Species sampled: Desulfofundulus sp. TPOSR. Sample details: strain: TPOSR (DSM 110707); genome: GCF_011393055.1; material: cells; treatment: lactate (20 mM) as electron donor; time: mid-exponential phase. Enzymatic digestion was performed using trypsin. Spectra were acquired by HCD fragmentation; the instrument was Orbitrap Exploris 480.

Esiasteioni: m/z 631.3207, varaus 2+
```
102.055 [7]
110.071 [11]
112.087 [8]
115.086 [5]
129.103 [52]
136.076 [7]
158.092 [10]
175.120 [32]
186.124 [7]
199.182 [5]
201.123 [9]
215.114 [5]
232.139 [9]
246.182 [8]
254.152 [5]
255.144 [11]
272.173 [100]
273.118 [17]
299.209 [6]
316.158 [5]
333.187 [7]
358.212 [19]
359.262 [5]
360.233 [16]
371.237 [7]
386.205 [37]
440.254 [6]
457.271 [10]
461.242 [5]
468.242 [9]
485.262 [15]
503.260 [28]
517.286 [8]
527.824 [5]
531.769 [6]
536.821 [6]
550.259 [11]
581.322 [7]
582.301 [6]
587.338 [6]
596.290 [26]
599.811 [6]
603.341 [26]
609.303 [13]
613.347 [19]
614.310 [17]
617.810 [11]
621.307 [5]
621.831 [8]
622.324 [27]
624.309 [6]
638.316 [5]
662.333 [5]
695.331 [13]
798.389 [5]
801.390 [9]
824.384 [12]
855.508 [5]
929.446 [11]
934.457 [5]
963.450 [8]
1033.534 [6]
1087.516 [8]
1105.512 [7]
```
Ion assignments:
immonium E: 102.055
immonium R-NH3: 112.087
immonium Y: 136.076
y1-NH3: 158.092
y1: 175.120
y2-NH3: 215.114
y2: 232.139
a3: 254.152
y3-NH3: 316.158
y3: 333.187
y4: 461.242
b5-NH3: 550.259
b6-NH3: 621.307
precursor-H2O++: 622.324
y5: 624.309
b6: 638.316
b7: 801.390
y7: 824.384
b8: 929.446
y8-NH3: 963.450
b10: 1087.516
Sequence: (pyro)-QGIREAYQTGR
Confidence: 99%
PTMs: cyclisation to pyroglutamate on the N-terminus; Calculated mass: 1260.6211 Da; Mass error: +4.6 ppm; Backbone bonds with an ion: 6 of 10; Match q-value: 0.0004; Protein: DNA gyrase subunit A (gyrA, A0A1M6D0Y0); Measured neutral mass: 1260.627 Da; Order taken from the database: Q1-R4, E5-A6